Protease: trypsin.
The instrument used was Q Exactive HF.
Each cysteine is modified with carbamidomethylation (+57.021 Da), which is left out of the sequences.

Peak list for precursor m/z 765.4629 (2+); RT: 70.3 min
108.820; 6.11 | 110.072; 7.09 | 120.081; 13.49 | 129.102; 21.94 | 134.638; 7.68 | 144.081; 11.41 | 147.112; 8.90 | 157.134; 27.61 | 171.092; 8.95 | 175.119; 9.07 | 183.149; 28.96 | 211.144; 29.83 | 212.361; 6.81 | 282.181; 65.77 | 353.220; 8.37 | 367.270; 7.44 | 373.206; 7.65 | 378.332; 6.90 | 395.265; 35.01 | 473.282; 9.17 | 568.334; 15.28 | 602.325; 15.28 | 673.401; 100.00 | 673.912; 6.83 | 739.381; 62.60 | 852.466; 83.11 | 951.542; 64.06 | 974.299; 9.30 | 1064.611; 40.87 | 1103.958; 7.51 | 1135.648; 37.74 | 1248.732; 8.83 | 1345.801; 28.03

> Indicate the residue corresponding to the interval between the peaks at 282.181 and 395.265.
Taking the difference yields 113.084, in agreement with leucine or isoleucine (L/I), residue mass 113.084.

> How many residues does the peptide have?
The peptide has 15 residues.

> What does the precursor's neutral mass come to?
The value is 1528.911 Da, the product of (m/z − 1.00728) and 2.

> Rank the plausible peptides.
ALPLALVLHELGAGR
Estimated probability: 0.99

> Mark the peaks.
imm. H at 110.07, a2 at 157.13, y1 at 175.12, LP-CO internal at 183.15, LP internal at 211.14, b3 at 282.18, a4 at 367.27, b4 at 395.27, y5 at 473.28, y11++ at 568.33, y6 at 602.33, y13++ at 673.40, y7 at 739.38, y8 at 852.47, y9 at 951.54, y10 at 1064.61, y11 at 1135.65, y12 at 1248.73, y13 at 1345.80